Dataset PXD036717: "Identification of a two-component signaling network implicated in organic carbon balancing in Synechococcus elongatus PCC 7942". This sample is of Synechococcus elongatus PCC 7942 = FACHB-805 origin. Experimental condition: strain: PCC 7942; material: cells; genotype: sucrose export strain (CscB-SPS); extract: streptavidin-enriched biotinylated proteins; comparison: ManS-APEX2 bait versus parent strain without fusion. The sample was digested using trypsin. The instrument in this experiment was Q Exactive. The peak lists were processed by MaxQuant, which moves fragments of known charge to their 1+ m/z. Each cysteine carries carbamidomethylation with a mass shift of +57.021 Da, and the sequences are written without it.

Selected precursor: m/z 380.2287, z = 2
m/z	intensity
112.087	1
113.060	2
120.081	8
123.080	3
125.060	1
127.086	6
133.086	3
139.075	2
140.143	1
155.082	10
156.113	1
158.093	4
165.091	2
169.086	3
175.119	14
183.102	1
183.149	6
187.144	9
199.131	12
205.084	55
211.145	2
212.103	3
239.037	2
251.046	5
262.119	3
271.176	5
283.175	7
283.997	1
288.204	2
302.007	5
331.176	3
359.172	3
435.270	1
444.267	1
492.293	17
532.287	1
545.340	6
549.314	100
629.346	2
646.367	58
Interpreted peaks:
- y1 +R, 175.12
- y2 +L, 288.20
- y3 +F, 435.27
- y4 +G, 492.29
- y5 +G, 549.31
- y6 +P, 646.37
- b2 +IP, 211.15
- y1-NH3, 158.09
- y2-NH3, 271.18
- y5-NH3, 532.29
- y6-NH3, 629.35
- a2, 183.15
- internal-PG-CO, 127.09
- internal-PG, 155.08
- internal-PGG, 212.10
- internal-GGF, 262.12
- internal-PGGF, 359.17
- imm(R-NH3), 112.09
- imm(F), 120.08
Top hit: IPGGFLR
Certainty: very strong
Mods: none; Molecular formula: C36H58N10O8; Theoretical neutral mass: 758.4439 Da; Mass error: -1.4 ppm; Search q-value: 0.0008